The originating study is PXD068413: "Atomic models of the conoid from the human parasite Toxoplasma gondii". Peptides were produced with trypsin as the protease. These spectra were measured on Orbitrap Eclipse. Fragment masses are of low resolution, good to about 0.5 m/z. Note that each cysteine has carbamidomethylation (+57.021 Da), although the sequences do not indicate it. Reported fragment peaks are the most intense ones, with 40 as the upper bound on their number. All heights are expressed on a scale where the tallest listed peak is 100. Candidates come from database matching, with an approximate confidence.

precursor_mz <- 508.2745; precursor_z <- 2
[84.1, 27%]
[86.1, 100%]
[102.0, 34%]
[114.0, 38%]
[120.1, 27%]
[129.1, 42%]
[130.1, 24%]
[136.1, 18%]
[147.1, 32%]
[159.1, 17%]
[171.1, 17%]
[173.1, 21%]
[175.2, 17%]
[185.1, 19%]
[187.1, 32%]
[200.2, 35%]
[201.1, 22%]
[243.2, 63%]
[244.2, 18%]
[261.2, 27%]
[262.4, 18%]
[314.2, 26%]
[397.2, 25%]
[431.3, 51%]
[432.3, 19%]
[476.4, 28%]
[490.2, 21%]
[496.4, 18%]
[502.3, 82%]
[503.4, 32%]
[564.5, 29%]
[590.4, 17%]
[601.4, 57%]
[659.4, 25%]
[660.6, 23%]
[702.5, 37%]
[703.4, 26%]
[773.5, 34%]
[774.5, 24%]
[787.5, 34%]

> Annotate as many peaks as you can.
147.1 = y1 +K; 261.2 = y2 +N; 431.3 = y4 +GL; 502.3 = y5 +A; 601.4 = y6 +V; 702.5 = y7 +T; 773.5 = y8 +A; 114.0 = b1 +(+42.01)-A; 243.2 = b2 +E; 314.2 = b3 +A; 129.1 = y1-H2O; 397.2 = b4-H2O; 496.4 = b5-H2O; 432.3 = y4 isotope; 503.4 = y5 isotope

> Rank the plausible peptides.
(+42.01)-AEATVAGLNK
Match probability: 99%

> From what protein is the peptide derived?
Rab6 (TGME49_310460, A0A125YYB7), residues 2 to 11.

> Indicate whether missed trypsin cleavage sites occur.
Missed sites: 0.